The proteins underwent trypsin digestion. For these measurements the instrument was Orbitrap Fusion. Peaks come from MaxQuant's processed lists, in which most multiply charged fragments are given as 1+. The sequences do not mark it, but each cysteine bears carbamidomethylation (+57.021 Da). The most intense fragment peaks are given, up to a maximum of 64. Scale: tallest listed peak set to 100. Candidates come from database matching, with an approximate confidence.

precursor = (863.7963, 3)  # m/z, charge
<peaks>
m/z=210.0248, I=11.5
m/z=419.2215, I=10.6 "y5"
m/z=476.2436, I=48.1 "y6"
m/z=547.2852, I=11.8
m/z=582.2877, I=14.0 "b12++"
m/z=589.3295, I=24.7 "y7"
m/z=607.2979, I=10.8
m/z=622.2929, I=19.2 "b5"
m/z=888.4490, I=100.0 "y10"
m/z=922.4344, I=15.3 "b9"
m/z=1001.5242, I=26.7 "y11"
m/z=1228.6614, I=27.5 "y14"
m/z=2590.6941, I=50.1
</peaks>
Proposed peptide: DQHQIAGTAIGAVVGGLLGNQIGGGTGK, probability 90%
Mods: none | Error: +0.0 ppm | Cleavages seen: 9 of 27 | Measured neutral mass: 2588.367 Da